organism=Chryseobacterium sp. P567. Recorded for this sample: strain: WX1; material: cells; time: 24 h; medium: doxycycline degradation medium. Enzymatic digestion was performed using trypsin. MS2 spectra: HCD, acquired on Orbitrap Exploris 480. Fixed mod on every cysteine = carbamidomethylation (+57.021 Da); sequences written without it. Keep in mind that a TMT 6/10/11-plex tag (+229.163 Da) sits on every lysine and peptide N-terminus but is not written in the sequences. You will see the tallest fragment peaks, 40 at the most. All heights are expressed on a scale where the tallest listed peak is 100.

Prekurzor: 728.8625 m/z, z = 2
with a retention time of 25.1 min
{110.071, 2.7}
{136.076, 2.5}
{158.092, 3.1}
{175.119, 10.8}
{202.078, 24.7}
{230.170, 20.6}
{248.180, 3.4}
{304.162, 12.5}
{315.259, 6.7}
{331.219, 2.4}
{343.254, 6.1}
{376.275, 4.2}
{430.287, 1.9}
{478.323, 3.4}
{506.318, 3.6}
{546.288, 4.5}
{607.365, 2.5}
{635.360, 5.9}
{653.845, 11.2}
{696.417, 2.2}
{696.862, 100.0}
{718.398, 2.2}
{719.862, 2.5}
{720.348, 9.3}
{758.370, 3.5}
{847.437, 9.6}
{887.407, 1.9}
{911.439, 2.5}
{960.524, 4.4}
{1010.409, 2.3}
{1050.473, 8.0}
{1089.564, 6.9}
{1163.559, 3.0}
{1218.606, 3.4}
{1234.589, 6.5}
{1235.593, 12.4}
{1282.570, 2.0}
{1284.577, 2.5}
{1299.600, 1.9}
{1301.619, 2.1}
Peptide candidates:
1. LYEM(ox)ELEER (confidence 0.99)
Chemical formula: C60[13C]4H102N13[15N]O22S
Precursor mass error: -1.0 ppm
Explained intensity: 73%
Backbone bonds with an ion: 6 of 8
Identified fragments: 136.076 (immonium Y); 158.092 (y1-NH3+); 175.119 (y1+); 230.170 (tag ion); 304.162 (y2+); 315.259 (a1+); 343.254 (b1+); 478.323 (a2+); 506.318 (b2+); 546.288 (y4+); 607.365 (a3+); 635.360 (b3+); 696.862 (parent-CH4SO++); 718.398 (b4-CH4SO+); 719.862 (parent-H2O++); 720.348 (parent-NH3++); 758.370 (y6-CH4SO+); 847.437 (b5-CH4SO+); 887.407 (y7-CH4SO+); 911.439 (b5+); 960.524 (b6-CH4SO+); 1050.473 (y8-CH4SO+); 1089.564 (b7-CH4SO+); 1218.606 (b8-CH4SO+)